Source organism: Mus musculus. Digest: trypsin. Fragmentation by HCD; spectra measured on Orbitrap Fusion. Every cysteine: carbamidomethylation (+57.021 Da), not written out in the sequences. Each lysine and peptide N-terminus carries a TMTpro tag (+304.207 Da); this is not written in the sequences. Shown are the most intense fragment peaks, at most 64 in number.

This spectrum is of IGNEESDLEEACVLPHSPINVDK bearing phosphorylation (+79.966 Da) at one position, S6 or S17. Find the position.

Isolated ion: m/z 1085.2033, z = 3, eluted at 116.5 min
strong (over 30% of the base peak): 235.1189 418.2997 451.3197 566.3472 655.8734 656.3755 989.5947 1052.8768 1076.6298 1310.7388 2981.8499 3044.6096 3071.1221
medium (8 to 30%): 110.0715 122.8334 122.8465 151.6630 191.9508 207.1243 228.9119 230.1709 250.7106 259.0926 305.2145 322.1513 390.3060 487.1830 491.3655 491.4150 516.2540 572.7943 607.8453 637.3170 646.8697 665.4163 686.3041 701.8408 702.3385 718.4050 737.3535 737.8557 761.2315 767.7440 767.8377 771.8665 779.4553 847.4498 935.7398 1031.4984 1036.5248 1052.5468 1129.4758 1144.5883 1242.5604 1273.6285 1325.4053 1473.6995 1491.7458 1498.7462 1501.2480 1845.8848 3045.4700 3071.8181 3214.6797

Localization to S6 is in line with y9^2 at 655.8734, y7 at 1076.6298 and y9 at 1310.7388; localization to S17 is not. IGNEES[Phospho]DLEEACVLPHSPINVDK, with S6 as the site.

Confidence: 99%
Peak annotations:
H immonium: 110.0715
internal-PH-28: 207.1243
internal-PH: 235.1189
internal-EE: 259.0926
whole tag: 305.2145
internal-PHS: 322.1513
a1: 390.3060
b1: 418.2997
y1: 451.3197
y2: 566.3472
y9-18^2: 646.8697
y9^2: 655.8734
y9^2+i: 656.3755
y3: 665.4163
b4: 718.4050
y4: 779.4553
b5: 847.4498
y6: 989.5947
b7-98: 1031.4984
p-98^3: 1052.5468
p-98^3+i: 1052.8768
y7: 1076.6298
b7: 1129.4758
b8-98: 1144.5883
b8: 1242.5604
b9-98: 1273.6285
y9: 1310.7388
b11-98: 1473.6995
b14-98: 1845.8848